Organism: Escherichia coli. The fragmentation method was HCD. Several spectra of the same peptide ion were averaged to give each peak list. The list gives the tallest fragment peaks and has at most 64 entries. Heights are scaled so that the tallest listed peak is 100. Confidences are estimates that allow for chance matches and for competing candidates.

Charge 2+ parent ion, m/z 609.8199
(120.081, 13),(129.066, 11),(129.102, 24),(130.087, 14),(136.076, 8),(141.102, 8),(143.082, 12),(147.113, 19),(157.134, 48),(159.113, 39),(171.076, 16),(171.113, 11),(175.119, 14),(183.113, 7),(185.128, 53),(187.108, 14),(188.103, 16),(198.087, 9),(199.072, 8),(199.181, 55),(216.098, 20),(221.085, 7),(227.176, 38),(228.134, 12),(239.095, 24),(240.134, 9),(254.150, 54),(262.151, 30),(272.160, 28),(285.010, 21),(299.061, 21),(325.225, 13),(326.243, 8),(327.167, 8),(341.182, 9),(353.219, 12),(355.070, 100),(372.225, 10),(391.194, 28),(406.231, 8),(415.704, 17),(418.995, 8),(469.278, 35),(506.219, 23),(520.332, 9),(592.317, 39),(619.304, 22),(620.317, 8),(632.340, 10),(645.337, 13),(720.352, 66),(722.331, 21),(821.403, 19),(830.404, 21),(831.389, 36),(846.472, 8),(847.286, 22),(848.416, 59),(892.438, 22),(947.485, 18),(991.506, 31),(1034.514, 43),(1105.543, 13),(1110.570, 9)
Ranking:
- LASVQTLDESR | firm
Elemental formula: C50H87N15O20 | Monoisotopic mass: 1217.6252 Da | Share of listed intensity explained: 46% | Backbone bonds with an ion: 10 of 10 | Source protein: Probable acrylyl-CoA reductase AcuI (acuI, P26646) | Position in protein: 14-24 | Organism: Escherichia coli
Assignments:
(120.081, 13) = ?,(129.066, 11) = ?,(129.102, 24) = ?,(130.087, 14) = ?,(136.076, 8) = ?,(141.102, 8) = ?,(143.082, 12) = ?,(147.113, 19) = ?,(157.134, 48) = a2,(159.113, 39) = internal SV-CO,(171.076, 16) = ?,(171.113, 11) = ?,(175.119, 14) = y1,(183.113, 7) = ?,(185.128, 53) = b2,(187.108, 14) = internal SV,(188.103, 16) = ?,(198.087, 9) = ?,(199.072, 8) = ?,(199.181, 55) = ?,(216.098, 20) = ?,(221.085, 7) = ?,(227.176, 38) = ?,(228.134, 12) = internal VQ,(239.095, 24) = ?,(240.134, 9) = ?,(254.150, 54) = b3-H2O,(262.151, 30) = y2,(272.160, 28) = b3,(285.010, 21) = ?,(299.061, 21) = ?,(325.225, 13) = ?,(326.243, 8) = ?,(327.167, 8) = ?,(341.182, 9) = ?,(353.219, 12) = b4-H2O,(355.070, 100) = ?,(372.225, 10) = ?,(391.194, 28) = y3,(406.231, 8) = ?,(415.704, 17) = y7-H2O^2+,(418.995, 8) = ?,(469.278, 35) = ?,(506.219, 23) = y4,(520.332, 9) = ?,(592.317, 39) = ?,(619.304, 22) = y5,(620.317, 8) = y5 isotope,(632.340, 10) = ?,(645.337, 13) = ?,(720.352, 66) = y6,(722.331, 21) = ?,(821.403, 19) = ?,(830.404, 21) = y7-H2O,(831.389, 36) = y7-NH3,(846.472, 8) = ?,(847.286, 22) = ?,(848.416, 59) = y7,(892.438, 22) = ?,(947.485, 18) = y8,(991.506, 31) = ?,(1034.514, 43) = y9,(1105.543, 13) = y10,(1110.570, 9) = ?